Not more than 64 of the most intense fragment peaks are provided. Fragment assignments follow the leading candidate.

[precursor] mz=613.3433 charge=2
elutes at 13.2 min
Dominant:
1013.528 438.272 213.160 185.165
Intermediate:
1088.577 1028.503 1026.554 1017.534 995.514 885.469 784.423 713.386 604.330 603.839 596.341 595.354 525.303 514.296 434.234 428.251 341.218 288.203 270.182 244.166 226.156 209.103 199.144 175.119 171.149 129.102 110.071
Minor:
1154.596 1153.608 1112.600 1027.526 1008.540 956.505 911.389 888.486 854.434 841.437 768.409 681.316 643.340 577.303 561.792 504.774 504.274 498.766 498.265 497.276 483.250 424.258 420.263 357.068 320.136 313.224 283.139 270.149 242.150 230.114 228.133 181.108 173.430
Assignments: 244.17: y2 +PK | 438.27: y4 +PP | 525.30: y5 +S | 713.39: y7 +TS | 784.42: y8 +A | 956.51: y10 +AT | 1013.53: y11 +G | 1112.60: y12 +V | 213.16: b2 +LV | 270.18: b3 +G | 341.22: b4 +A | 885.47: b10 | 129.10: y1-H2O | 226.16: y2-H2O | 420.26: y4-H2O | 434.23: y9-H2O++ | 995.51: y11-H2O | 498.27: y11-H2O++ | 424.26: b5-H2O | 596.34: b7-H2O | 185.17: a2 | 313.22: a4 | 228.13: int VGA | 230.11: int GAT | 498.77: y11-H2O++ isotope
Suggested sequence: LVGATATSSPPPK (prob. 0.99)
PTMs: none
Monoisotopic mass: 1224.6714 Da
Explained intensity: 68%
Backbone bonds with an ion: 10 of 12
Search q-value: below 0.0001
Protein match: UAP56-interacting factor (FYTTD1, Q96QD9)
Protein positions: 8-20
Organism: Homo sapiens

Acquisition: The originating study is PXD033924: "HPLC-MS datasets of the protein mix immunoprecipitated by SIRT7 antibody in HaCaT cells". Species: Homo sapiens. Conditions of this sample: strain: HaCaT; material: keratinocyte cell lysate; medium: DMEM with 10% fetal bovine serum. Peptides were produced with trypsin as the protease. Peptides were fragmented with HCD and the spectra were recorded on Orbitrap Fusion.